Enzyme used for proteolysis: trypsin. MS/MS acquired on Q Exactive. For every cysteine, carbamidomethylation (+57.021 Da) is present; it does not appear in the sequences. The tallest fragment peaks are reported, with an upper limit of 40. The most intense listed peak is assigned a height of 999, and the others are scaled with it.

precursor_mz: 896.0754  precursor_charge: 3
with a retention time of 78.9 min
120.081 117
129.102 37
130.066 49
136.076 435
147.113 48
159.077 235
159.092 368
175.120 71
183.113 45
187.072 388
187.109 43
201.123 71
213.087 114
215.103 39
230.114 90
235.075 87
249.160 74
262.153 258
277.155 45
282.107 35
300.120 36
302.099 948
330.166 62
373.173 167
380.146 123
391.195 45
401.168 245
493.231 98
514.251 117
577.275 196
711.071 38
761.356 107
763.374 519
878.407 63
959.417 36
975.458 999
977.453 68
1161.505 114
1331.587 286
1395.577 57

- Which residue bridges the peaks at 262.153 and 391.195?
  Here the gap is 129.042, a match for glutamate (E) with its residue mass of 129.043.

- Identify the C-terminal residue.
  Residue: arginine (R).

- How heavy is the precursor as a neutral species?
  Computed: 2685.204 Da. Method: (m/z − 1.00728) × 3.

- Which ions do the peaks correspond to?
  175.120 y1 +R | 262.153 y2 +S | 391.195 y3 +E | 577.275 y4 +W | 763.374 y6 +SV | 878.407 y7 +D | 975.458 y8 +P | 1161.505 y10 +GE | 1395.577 y12 +SM[+15.9949] | 187.072 b2 +DA | 302.099 b3 +D | 401.168 b4 +V | 514.251 b5 +L | 330.166 y5-NH3²⁺ | 1331.587 y12-CH4SO | 159.077 a2 | 373.173 a4 | 187.109 int. VS | 213.087 int. PD | 215.103 int. DV | 235.075 int. SM[+15.9949] | 249.160 int. LY-CO | 277.155 int. LY | 282.107 int. PDS-H2O | 300.120 int. PDS | 380.146 int. YTD | 493.231 int. LYTD | 136.076 immonium Y | 159.092 immonium W

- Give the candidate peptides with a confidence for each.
  DADVLYTDIWVSM[+15.9949]GEPDSVWESR
Estimated confidence: high, 99%
Other possibilities: n/a

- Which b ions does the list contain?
  b2, b3, b4 and b5.

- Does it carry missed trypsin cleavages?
  No missed sites.

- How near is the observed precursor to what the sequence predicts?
  Since the calculated m/z is 896.0708, the error works out to +5.2 ppm.